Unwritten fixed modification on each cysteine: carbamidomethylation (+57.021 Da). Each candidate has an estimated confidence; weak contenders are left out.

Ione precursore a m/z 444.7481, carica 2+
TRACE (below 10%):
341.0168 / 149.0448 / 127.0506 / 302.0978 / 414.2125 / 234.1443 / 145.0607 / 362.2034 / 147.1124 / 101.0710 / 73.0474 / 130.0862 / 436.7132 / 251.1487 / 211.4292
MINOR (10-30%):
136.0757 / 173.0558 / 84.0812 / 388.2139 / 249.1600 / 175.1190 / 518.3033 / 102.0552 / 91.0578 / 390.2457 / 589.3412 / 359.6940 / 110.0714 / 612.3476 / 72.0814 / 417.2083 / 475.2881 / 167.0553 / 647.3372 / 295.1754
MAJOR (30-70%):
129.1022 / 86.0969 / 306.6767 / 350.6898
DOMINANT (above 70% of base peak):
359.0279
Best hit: IYHLQSK (90%)
Mods: none; Elemental formula: C41H65N11O11; Precursor mass error: -5.5 ppm; Intensity explained: 44%; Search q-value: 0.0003; From protein: Phosphatidylinositol transfer protein alpha isoform (Pitpna, P53810); Taxon: Mus musculus; Measured neutral mass: 887.482 Da
Annotation: 84.0812 is imm. K-NH3 | 86.0969 is imm. L/I | 101.0710 is imm. Q | 110.0714 is imm. H | 129.1022 is y1-H2O | 130.0862 is y1-NH3 | 136.0757 is imm. Y | 147.1124 is y1 | 234.1443 is y2 | 249.1600 is a2 | 306.6767 is y5 2+ | 362.2034 is y3 | 388.2139 is y6 2+ | 414.2125 is b3 | 475.2881 is y4 | 612.3476 is y5

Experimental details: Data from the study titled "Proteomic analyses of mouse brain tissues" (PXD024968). In terms of species, the sample is from Mus musculus. The peptides result from digestion with trypsin. Instrument = Q Exactive HF; fragmentation = HCD.